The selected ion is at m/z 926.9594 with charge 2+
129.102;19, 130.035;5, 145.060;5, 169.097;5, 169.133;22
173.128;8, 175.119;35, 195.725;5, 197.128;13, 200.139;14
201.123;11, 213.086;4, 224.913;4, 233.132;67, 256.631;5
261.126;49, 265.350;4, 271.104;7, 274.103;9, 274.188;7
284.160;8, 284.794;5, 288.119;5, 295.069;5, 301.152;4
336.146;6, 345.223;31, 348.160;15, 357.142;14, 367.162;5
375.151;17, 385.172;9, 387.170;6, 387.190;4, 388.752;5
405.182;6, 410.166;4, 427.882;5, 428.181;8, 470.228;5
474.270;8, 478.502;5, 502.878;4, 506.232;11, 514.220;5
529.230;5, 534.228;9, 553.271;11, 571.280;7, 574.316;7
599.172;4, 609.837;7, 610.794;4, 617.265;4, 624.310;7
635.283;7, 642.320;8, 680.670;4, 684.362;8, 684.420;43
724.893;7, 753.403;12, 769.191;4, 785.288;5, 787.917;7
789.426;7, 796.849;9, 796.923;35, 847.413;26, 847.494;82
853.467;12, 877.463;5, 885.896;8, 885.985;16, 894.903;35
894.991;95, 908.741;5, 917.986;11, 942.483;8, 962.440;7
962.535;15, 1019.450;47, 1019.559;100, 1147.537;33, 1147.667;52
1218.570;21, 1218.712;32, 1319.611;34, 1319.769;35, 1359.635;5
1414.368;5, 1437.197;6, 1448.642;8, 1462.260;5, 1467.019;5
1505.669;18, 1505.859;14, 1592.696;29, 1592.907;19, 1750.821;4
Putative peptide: M(ox)LSGETAKGDYPLEAVR, 0.99
Mods: oxidation on M1 | Theoretical neutral mass: 1851.9037 Da | Intensity explained: 22% | Cleavages seen: 11 of 16 | From protein: Pyruvate kinase PKM (PKM, P14618) | Residues: 360-376 | Measured neutral mass: 1851.904 Da | Stretches of unproven order: M1-L2, K8-Y11, P12-L13
Fragment ions:
a2	233.132
b2	261.126
y6	684.420
y1	175.119
y3	345.223
b3	348.160
b2-CH4SO	197.128
a5	506.232
b5	534.228
b3-CH4SO	284.160
y4	474.270
y2	274.188
y10^2	574.316
b6	635.283
y11^2	609.837
b4-H2O	387.170
b4	405.182
b5-CH4SO	470.228
b6-H2O	617.265

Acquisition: Taxon: Homo sapiens. Sample conditions: clinical group: histologically normal; time: adult; material: frontal cortex; extract: basic reversed-phase peptide fractionation; method: basic reversed-phase fractionation, LTQ Orbitrap Elite; fraction: 20. MS2 fragmentation method: HCD.